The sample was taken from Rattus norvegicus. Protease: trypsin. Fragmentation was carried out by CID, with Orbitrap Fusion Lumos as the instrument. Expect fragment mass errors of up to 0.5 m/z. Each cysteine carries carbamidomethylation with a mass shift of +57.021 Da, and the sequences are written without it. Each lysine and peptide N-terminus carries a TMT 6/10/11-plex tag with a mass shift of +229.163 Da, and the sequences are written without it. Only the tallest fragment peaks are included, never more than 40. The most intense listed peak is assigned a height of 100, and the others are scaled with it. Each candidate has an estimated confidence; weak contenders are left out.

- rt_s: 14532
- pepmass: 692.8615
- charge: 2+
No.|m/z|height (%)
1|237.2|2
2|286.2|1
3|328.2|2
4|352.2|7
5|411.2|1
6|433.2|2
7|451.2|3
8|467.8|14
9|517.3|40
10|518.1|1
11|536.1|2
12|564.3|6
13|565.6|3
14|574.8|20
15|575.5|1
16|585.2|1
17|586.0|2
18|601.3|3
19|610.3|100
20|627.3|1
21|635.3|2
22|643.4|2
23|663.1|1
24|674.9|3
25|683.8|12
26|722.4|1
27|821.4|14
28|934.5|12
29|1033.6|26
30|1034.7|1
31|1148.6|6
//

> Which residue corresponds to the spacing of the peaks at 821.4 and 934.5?
The separation is 113.1, consistent with leucine or isoleucine (L/I) at residue mass 113.1.

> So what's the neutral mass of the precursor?
From (m/z − 1.00728) × 2 we get 1383.708 Da.

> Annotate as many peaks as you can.
1033.6 = b7, 821.4 = b5, 683.8 = parent-H2O(2+), 934.5 = b6, 352.2 = y3, 1148.6 = b8, 564.3 = y5, 451.2 = y4, 433.2 = y4-H2O, 635.3 = b3, 237.2 = y2, 1034.7 = b7 13C, 722.4 = b4

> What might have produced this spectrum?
{"EFESVLVDAF": "very strong"}

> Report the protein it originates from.
Regulation of nuclear pre-mRNA domain-containing protein (Rprd1b, B5DEK0), residues 80 to 89.